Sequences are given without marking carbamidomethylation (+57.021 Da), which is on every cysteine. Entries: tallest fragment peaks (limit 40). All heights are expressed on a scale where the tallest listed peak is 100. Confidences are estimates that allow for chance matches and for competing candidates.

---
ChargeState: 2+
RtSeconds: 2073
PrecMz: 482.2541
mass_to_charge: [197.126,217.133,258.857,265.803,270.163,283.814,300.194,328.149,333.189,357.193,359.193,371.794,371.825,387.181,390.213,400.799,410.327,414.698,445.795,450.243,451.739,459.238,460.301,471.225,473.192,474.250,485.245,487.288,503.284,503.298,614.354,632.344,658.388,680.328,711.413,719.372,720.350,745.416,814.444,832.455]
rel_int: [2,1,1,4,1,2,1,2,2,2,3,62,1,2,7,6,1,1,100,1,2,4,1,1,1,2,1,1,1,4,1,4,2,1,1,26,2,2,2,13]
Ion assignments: y2 +WK 333.189, y3 +G 390.213, y4 +L 503.298, y5 +E 632.344, y6 +S 719.372, y7 +L 832.455, y7-H2O 814.444, int(LGW) 357.193
Peptide: MLSELGWK (almost certain, 99%)
Modifications: none | Molecular formula: C44H70N10O12S | Theoretical neutral mass: 962.4895 Da | Mass error: +4.3 ppm | Bond coverage: 6 of 7 | Source protein: Hypothetical transglycolase (BruAb1_1443, Q57C61) | Species: Brucella abortus | Order not shown by the fragments: W7-K8

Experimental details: Sample from Brucella abortus. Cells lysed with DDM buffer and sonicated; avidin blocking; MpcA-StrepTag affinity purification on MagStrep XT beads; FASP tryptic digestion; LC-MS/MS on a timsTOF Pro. Sample conditions: material: cell lysate; extract: Strep-tag affinity pull-down of MpcA (MagStrep XT beads). Peptides were produced with trypsin as the protease. The mass spectrometer was timsTOF Pro.